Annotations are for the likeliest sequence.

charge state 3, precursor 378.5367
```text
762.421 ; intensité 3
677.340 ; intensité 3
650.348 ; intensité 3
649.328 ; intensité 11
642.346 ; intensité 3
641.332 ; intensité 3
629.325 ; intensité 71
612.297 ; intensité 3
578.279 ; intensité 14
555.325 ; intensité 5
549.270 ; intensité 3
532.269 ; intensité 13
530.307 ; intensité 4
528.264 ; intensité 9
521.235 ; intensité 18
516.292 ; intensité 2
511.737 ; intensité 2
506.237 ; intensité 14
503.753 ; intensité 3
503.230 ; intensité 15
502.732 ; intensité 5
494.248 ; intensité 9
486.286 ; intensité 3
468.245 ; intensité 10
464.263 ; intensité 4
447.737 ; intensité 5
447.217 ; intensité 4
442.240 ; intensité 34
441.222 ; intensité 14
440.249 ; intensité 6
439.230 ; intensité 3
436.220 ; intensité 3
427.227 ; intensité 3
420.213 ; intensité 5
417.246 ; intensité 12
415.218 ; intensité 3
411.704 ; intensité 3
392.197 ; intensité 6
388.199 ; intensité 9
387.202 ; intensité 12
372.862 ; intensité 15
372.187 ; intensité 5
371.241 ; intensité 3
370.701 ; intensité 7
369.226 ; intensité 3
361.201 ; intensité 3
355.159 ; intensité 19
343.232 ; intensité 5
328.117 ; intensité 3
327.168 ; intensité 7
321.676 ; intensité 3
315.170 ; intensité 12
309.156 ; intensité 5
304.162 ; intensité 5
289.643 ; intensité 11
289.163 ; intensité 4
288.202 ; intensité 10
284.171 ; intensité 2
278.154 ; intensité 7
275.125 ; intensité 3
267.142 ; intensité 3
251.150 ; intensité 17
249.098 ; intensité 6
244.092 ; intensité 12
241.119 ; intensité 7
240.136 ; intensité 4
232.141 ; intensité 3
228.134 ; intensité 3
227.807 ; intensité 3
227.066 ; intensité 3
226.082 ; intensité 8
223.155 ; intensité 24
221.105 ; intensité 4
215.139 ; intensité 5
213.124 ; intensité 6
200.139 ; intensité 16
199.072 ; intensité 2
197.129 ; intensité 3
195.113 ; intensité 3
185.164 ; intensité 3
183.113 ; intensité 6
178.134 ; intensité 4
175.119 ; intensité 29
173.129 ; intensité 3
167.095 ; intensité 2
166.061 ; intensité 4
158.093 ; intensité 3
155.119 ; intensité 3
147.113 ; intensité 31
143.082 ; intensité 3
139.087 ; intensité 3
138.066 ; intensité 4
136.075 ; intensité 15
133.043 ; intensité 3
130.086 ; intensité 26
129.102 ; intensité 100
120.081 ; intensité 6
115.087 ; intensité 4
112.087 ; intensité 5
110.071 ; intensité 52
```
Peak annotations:
| m/z | ion |
|---|---|
| 129.102 | y1-H2O |
| 130.086 | y1-NH3 |
| 147.113 | y1 |
| 240.136 | b2-H2O |
| 241.119 | b2-NH3 |
| 278.154 | y2 |
| 355.159 | b3-NH3 |
| 372.187 | b3 |
| 372.862 | prec-NH3^3 |
| 392.197 | y3 |
| 420.213 | b7-NH3^2 |
| 468.245 | b4-NH3 |
| 494.248 | b8^2 |
| 503.230 | y4-H2O |
| 521.235 | y4 |
| 649.328 | y5 |
| 762.421 | y6 |
Plausible peptides:
1) KENIKENMK (secure, 99%)
Modified residues: none; Chemical formula: C47H84N14O16S; Monoisotopic mass: 1132.5910 Da; Precursor mass error: -2.4 ppm; Matched intensity: 31%; Cleavages seen: 6 of 8; Organism: Mus musculus; Measured neutral mass: 1132.588 Da

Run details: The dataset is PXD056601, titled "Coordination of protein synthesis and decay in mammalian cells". The sample material stems from Mus musculus. The sample was digested using trypsin. Fragmentation was carried out by HCD, with Orbitrap Exploris 480 as the instrument.